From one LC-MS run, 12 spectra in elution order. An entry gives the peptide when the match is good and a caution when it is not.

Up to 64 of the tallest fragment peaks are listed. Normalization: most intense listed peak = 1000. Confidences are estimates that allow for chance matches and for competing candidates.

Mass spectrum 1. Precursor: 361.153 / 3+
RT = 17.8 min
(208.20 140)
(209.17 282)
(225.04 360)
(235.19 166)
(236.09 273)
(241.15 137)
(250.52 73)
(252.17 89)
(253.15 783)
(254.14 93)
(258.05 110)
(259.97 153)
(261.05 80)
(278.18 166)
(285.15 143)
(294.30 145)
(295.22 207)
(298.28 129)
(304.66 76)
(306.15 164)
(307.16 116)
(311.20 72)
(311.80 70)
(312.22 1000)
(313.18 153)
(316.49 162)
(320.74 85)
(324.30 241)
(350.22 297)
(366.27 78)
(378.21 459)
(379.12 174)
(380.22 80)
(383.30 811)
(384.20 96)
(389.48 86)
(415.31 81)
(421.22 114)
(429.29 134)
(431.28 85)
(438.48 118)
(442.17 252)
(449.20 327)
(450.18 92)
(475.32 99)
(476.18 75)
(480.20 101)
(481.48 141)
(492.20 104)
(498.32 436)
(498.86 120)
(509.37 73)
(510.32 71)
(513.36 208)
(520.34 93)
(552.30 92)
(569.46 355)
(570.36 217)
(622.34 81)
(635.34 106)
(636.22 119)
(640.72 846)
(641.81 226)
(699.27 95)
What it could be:
#1 [+42.0106]-M[+15.9949]DHAADAHR 95%
Calculated mass: 1080.4407 Da | Backbone bonds with an ion: 6 of 8
Marked peaks:
y5++: 285.15
y2-NH3: 295.22
y6-H2O++: 311.80
y2: 312.22
y6++: 320.74
b6++: 350.22
y3-NH3: 366.27
y3: 383.30
y3 iso1: 384.20
y7++: 389.48
b3: 442.17
y4: 498.32
y5: 569.46
b6: 699.27

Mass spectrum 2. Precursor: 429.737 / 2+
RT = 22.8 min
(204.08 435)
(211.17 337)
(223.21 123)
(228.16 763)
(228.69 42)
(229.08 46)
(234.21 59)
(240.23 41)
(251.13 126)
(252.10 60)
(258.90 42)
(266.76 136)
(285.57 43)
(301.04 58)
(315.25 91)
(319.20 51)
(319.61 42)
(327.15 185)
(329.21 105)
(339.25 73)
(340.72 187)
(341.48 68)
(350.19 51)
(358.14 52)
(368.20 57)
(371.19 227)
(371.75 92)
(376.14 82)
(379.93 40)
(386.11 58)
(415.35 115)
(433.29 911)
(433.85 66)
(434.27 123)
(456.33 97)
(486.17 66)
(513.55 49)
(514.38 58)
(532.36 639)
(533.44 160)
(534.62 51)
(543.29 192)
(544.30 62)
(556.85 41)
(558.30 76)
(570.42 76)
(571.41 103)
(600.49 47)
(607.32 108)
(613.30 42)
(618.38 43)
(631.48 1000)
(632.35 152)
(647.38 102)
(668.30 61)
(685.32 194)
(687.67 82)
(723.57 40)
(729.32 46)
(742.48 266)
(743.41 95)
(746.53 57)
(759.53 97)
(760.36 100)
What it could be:
#1 VQVVGGDGK 99%
Calculated mass: 857.4607 Da | Backbone bonds with an ion: 7 of 8
Marked peaks:
y2: 204.08
b2-NH3: 211.17
b2: 228.16
y6++: 266.76
y3: 319.20
b3: 327.15
y4: 376.14
y5-H2O: 415.35
y5: 433.29
y6-H2O: 514.38
y6: 532.36
y6 iso1: 533.44
y7: 631.48
y7 iso1: 632.35
y8-NH3: 742.48
y8-NH3 iso1: 743.41
y8: 759.53

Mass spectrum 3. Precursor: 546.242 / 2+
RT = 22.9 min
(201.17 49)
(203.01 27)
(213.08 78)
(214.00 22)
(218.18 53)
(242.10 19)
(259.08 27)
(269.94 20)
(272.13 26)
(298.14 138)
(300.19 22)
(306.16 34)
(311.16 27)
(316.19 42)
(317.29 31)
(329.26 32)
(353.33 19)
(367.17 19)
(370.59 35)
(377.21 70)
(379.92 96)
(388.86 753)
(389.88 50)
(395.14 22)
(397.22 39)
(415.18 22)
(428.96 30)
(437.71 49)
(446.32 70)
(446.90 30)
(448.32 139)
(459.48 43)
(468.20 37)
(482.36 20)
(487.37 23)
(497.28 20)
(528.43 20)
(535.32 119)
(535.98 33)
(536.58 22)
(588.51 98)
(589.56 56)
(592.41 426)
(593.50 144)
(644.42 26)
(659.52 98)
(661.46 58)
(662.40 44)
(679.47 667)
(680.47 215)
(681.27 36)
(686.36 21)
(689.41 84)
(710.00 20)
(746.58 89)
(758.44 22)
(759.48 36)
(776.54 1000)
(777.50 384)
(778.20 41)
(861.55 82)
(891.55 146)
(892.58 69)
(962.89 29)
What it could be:
#1 EADPSGSAAMR 99%
Calculated mass: 1090.4713 Da | Backbone bonds with an ion: 7 of 10
Marked peaks:
b2: 201.17
b3-H2O: 298.14
b3: 316.19
y3: 377.21
y8-H2O++: 379.92
y8++: 388.86
y9++: 446.32
y4: 448.32
b5-H2O: 482.36
y5: 535.32
y6: 592.41
y6 iso1: 593.50
b7: 644.42
y7-H2O: 661.46
y7: 679.47
y7 iso1: 680.47
y8-NH3: 759.48
y8: 776.54
y8 iso1: 777.50
y9: 891.55
y9 iso1: 892.58

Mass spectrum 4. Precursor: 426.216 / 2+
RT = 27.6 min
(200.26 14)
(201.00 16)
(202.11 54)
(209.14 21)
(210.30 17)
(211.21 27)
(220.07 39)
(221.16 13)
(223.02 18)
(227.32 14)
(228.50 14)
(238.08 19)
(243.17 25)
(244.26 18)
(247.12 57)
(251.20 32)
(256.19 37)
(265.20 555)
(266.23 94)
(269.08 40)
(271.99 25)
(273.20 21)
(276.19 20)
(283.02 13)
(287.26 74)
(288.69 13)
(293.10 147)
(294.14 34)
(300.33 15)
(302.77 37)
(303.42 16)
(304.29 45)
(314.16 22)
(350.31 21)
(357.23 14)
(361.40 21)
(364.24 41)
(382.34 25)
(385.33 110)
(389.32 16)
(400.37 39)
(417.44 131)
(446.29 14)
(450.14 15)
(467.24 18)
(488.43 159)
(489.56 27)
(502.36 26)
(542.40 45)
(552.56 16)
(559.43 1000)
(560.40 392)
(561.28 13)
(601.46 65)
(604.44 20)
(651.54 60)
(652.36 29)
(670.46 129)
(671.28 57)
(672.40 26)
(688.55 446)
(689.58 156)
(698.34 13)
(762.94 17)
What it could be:
#1 YEAALER 99%
Calculated mass: 850.4185 Da | Backbone bonds with an ion: 4 of 6
Marked peaks:
a2: 265.20
y2-NH3: 287.26
b2: 293.10
y2: 304.29
b3: 364.24
y3-NH3: 400.37
y4: 488.43
y4 iso1: 489.56
y5-NH3: 542.40
y5: 559.43
y5 iso1: 560.40
y6-H2O: 670.46
y6-H2O iso1: 671.28
y6: 688.55
y6 iso1: 689.58

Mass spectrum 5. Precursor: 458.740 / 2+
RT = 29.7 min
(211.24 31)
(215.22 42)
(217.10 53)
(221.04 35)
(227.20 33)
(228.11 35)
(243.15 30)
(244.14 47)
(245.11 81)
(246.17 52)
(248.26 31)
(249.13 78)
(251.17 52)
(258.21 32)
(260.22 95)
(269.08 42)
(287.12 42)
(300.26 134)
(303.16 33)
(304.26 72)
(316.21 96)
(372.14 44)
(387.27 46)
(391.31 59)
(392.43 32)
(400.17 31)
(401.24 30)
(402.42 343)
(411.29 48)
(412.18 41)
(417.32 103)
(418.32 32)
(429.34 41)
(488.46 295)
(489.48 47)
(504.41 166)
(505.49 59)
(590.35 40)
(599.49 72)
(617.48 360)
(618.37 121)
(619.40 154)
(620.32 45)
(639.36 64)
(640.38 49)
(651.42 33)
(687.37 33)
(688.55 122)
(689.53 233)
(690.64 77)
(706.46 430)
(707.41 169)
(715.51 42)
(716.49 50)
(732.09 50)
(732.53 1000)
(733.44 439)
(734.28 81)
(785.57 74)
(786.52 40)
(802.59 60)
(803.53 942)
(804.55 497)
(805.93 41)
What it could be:
#1 LADEALER 99%
Calculated mass: 915.4662 Da | Backbone bonds with an ion: 6 of 7
Marked peaks:
y4++: 245.11
b3: 300.26
y2: 304.26
y7++: 402.42
b4-H2O: 411.29
y3: 417.32
y3 iso1: 418.32
b4: 429.34
y4: 488.46
y4 iso1: 489.48
y5-H2O: 599.49
y5: 617.48
y5 iso1: 618.37
y6: 732.53
y6 iso1: 733.44
y7-H2O: 785.57
y7: 803.53
y7 iso1: 804.55

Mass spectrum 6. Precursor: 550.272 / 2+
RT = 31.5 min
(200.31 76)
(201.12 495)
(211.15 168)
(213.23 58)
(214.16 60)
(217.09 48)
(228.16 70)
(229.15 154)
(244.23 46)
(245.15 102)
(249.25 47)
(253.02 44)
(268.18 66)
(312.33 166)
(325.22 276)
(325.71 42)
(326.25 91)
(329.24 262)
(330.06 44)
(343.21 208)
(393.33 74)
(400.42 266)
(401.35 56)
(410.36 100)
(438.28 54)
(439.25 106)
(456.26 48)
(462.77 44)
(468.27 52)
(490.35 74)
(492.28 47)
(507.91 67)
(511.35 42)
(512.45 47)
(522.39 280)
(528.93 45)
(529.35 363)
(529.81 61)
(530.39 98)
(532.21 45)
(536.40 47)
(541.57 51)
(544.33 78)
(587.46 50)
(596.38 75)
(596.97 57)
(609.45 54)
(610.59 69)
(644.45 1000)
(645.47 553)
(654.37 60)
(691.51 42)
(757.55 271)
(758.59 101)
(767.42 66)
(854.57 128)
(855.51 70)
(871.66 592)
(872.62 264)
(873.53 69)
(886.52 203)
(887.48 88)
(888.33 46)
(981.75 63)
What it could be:
#1 EVNIDEAPGR 99%
Calculated mass: 1098.5306 Da | Backbone bonds with an ion: 6 of 9
Marked peaks:
a2: 201.12
b2-H2O: 211.15
y2-H2O: 214.16
b2: 229.15
y3-NH3: 312.33
b3-H2O: 325.22
y3: 329.24
b3: 343.21
y4: 400.42
y4 iso1: 401.35
b4-H2O: 438.28
b4-NH3: 439.25
b4: 456.26
y5-H2O: 511.35
y5-NH3: 512.45
y5: 529.35
y6: 644.45
y6 iso1: 645.47
y7: 757.55
y7 iso1: 758.59
y8-NH3: 854.57
y8-NH3 iso1: 855.51
y8: 871.66
y8 iso1: 872.62

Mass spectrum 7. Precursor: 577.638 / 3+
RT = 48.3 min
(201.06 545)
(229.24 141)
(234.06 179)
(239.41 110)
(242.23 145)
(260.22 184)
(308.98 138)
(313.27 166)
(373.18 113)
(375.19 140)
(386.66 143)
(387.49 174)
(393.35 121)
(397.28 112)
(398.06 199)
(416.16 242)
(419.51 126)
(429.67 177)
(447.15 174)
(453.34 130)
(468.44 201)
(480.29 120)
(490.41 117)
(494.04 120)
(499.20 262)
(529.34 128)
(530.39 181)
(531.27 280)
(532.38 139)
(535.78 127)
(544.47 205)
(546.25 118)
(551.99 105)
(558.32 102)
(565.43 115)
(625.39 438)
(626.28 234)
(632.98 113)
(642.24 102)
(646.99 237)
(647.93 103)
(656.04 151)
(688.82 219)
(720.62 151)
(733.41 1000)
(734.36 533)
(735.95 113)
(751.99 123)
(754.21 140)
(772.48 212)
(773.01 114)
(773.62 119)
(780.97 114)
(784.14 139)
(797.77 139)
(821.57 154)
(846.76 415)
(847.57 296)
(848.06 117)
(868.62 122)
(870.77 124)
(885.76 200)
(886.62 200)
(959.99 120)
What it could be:
#1 DLKPGNM[+15.9949]LISDDGVLK 98%
Calculated mass: 1729.8920 Da | Backbone bonds with an ion: 8 of 15
Marked peaks:
a2: 201.06
b2: 229.24
y2-H2O: 242.23
y2: 260.22
b6++: 313.27
y4: 416.16
y9++: 480.29
y5: 531.27
b6: 625.39
b6 iso1: 626.28
y7: 733.41
y7 iso1: 734.36
y14++: 751.99
b7: 772.48
y8: 846.76

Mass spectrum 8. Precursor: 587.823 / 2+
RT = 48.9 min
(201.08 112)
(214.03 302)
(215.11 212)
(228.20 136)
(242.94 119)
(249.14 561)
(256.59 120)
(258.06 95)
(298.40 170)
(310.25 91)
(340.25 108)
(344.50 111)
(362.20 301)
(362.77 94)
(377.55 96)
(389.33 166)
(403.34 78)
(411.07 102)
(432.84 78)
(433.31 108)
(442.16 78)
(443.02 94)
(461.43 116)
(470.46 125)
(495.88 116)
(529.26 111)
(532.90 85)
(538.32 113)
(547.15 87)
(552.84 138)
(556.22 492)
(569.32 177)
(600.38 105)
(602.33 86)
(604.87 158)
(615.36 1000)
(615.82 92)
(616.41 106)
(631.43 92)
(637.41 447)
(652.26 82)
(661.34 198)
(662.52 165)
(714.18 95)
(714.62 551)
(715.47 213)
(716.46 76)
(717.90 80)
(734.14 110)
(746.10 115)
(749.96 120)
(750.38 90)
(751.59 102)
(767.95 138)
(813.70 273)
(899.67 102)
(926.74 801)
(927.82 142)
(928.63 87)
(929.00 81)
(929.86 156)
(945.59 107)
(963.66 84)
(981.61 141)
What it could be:
#1 TM[+15.9949]LVVPELEK 99%
Calculated mass: 1173.6315 Da | Backbone bonds with an ion: 6 of 9
Marked peaks:
b2: 249.14
b3: 362.20
y3: 389.33
a4: 433.31
b4: 461.43
y5: 615.36
y6: 714.62
y6 iso1: 715.47
y7: 813.70
b8: 899.67
y8: 926.74
y8 iso1: 927.82

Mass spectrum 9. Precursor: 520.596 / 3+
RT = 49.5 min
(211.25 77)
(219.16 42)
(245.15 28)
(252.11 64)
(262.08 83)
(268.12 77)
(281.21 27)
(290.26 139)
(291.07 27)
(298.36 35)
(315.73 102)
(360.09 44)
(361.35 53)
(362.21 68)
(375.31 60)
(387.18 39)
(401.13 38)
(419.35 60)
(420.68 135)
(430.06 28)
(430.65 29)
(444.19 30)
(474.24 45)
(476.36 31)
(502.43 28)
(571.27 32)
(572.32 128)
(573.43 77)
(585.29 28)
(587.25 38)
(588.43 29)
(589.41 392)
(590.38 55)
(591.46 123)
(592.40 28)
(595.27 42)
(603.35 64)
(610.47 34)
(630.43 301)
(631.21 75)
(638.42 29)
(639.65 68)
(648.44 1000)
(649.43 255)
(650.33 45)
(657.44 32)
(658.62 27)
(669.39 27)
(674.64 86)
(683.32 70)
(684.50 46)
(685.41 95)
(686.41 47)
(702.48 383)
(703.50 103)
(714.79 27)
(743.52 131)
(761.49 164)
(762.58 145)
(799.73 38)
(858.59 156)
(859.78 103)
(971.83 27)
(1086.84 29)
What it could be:
#1 INM[+15.9949]VDLPLGATEDR 99%
Calculated mass: 1558.7661 Da | Backbone bonds with an ion: 8 of 13
Marked peaks:
b2-NH3: 211.25
y2: 290.26
b3: 375.31
y3: 419.35
y8++: 430.06
y4-H2O: 502.43
b5-NH3: 572.32
b5: 589.41
b5 iso1: 590.38
y5: 591.46
y5 iso1: 592.40
y6-H2O: 630.43
y6: 648.44
y6 iso1: 649.43
b6-NH3: 685.41
b6-NH3 iso1: 686.41
b6: 702.48
b6 iso1: 703.50
y7-H2O: 743.52
y7: 761.49
y8: 858.59
y8 iso1: 859.78

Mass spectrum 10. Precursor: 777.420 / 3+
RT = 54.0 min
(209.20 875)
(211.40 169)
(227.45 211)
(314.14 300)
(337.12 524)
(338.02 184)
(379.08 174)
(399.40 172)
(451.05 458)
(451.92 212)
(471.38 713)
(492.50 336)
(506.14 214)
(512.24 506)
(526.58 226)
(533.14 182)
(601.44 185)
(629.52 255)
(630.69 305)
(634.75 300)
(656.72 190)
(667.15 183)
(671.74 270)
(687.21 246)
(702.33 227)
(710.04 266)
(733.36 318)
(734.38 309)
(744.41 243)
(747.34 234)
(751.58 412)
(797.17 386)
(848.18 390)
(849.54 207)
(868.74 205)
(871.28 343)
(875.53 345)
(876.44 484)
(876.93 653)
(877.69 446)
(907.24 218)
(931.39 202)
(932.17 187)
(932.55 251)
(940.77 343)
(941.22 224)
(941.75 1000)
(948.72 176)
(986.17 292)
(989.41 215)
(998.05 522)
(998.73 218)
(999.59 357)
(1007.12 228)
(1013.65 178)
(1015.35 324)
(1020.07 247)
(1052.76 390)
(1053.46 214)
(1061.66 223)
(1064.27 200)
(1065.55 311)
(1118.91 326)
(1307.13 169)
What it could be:
#1 AHQIPDTLLSLQHPPTYTLGK 90%
Calculated mass: 2329.2430 Da | Backbone bonds with an ion: 7 of 20
Marked peaks:
b2: 209.20
b3: 337.12
y12++: 671.74
b19+++: 710.04
b16++: 875.53
y8 or b8: 876.44
y17++: 941.22
b9 or y18-NH3++: 989.41
b18-H2O++: 998.73
y9: 1013.65
y19++: 1061.66
b19++: 1064.27

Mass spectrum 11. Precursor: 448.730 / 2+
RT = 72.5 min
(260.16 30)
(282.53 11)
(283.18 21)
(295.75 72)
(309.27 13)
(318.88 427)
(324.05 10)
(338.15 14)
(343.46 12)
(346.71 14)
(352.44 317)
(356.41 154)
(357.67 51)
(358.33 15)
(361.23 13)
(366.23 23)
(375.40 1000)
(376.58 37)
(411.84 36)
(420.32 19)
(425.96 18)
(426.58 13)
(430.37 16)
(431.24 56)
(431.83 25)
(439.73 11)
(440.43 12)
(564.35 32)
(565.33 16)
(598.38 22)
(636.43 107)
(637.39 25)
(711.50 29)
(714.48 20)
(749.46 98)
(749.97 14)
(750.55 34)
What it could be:
#1 LM[+15.9949]NFDIK 70%
Marked peaks:
y2: 260.16
y5++: 318.88
y3: 375.40
y3 iso1: 376.58
y5: 636.43

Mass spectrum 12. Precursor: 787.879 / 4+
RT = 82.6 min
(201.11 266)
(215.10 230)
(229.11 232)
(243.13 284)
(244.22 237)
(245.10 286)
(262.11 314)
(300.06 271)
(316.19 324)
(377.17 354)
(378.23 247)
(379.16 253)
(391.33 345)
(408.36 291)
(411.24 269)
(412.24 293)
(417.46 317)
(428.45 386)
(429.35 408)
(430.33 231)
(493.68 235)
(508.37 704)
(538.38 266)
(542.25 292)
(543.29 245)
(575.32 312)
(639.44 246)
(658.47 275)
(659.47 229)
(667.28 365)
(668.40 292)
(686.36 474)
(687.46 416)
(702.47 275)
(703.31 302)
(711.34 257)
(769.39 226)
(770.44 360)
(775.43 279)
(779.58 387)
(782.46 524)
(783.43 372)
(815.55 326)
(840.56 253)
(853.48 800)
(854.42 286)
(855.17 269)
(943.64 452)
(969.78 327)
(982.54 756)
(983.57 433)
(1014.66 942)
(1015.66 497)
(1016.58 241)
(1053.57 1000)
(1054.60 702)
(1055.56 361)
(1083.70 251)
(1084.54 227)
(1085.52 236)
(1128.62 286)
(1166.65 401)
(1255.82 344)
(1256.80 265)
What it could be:
#1 KIEDSIEQAIQWLEGNQLAEADEFEDK 99%
Calculated mass: 3147.4884 Da | Backbone bonds with an ion: 13 of 26
Marked peaks:
y3: 391.33
b7++: 408.36
y4: 538.38
a6: 658.47
y5: 667.28
b6: 686.36
y6: 782.46
b7: 815.55
y7: 853.48
b8: 943.64
y8: 982.54
y8 iso1: 983.57
b9: 1014.66
b9 iso1: 1015.66
y9: 1053.57
y9 iso1: 1054.60
y10: 1166.65
b11: 1255.82
b11 iso1: 1256.80

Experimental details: Species: Arabidopsis thaliana. Sample conditions: genotype: DCS4 overexpression (Flag tag); treatment: immunoprecipitation bait DCS4 (Flag tag). Peptides were generated by digestion with trypsin. Spectra were recorded on Orbitrap Fusion using HCD fragmentation. Fragment tolerance: 0.5 m/z.